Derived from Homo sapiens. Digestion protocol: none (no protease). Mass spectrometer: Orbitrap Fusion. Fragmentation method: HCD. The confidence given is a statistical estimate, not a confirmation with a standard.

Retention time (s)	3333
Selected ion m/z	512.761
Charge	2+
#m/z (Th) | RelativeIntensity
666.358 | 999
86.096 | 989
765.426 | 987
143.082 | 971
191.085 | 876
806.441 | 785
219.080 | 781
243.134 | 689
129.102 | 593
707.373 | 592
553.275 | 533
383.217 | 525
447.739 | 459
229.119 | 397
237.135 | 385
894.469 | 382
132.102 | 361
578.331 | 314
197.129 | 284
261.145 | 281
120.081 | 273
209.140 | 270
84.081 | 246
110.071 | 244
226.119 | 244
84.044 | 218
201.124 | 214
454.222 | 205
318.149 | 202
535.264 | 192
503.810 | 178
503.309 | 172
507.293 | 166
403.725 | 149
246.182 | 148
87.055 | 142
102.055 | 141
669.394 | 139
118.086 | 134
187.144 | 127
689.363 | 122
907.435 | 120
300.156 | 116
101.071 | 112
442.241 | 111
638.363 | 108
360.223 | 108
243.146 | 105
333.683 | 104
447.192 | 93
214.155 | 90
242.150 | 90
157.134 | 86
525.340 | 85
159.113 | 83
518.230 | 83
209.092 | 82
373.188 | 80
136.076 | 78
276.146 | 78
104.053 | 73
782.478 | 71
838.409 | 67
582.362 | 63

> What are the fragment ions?
y1 +L = 132.102; y5 = 578.331; y6 +E = 707.373; y7 +V = 806.441; y7^2 = 403.725; b2 +SM = 219.080; b3 +V = 318.149; b4 +E = 447.192; y6-H2O = 689.363; a2 = 191.085; imm(E-H2O) = 84.044; imm(K-NH3) = 84.081; imm(L/I) = 86.096; imm(N) = 87.055; imm(E) = 102.055; imm(M) = 104.053; imm(F) = 120.081

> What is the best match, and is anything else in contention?
SMVEFNGKL - fairly confident, 95%
Probably mixed in: QLISGPPAKL, 2+, precursor 512.31. Ions: b2 = 242.150; y5 = 525.340; y6 = 582.362; y7 = 669.394; y8 = 782.478